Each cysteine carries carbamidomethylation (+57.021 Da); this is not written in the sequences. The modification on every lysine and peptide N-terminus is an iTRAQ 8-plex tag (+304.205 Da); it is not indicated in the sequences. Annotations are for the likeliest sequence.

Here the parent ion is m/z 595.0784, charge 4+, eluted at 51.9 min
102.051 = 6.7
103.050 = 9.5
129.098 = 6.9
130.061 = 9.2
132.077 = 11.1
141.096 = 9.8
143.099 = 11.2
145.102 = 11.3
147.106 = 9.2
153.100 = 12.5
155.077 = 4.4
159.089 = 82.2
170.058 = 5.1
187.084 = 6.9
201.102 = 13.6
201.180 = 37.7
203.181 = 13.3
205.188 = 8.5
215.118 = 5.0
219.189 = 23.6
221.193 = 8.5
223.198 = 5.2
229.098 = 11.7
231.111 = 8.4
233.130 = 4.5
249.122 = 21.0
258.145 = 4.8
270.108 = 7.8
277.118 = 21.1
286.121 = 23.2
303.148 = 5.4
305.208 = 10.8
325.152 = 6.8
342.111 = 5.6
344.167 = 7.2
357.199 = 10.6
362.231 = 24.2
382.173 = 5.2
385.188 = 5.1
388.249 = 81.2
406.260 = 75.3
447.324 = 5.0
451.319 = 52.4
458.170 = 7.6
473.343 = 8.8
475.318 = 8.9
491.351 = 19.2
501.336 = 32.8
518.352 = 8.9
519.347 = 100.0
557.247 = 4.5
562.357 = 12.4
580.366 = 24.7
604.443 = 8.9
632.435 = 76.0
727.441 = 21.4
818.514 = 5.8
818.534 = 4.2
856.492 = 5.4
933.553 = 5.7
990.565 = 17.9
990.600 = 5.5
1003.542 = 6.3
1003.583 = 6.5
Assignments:
| m/z | ion |
|---|---|
| 519.347 | b2 |
| 632.435 | b3 |
| 406.260 | b1 |
| 451.319 | y1 |
| 501.336 | b2-H2O |
| 580.366 | y2 |
| 727.441 | y3 |
| 491.351 | a2 |
| 990.565 | b6 |
| 562.357 | y2-H2O |
| 604.443 | a3 |
| 270.108 | internal N(deam)GP |
| 1003.542 | y5 |
| 818.514 | b4 |
| 933.553 | b5 |
| 856.492 | y4 |
Proposed sequence: TIIWN(deam)GPMGVFEFEK, probability 98%
Chemical formula: C98[13C]14H169N23[15N]2O29S
Precursor error: +8.2 ppm
Share of listed intensity explained: 43%
Bond coverage: 11 of 14
Residues whose order the peaks leave open: P7-V10

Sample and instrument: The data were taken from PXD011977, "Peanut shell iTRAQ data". Species: Arachis hypogaea. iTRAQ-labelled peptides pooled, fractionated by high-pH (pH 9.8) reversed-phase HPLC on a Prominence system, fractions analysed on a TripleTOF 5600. Digestion protease: trypsin. Mass spectrometer: TripleTOF 5600.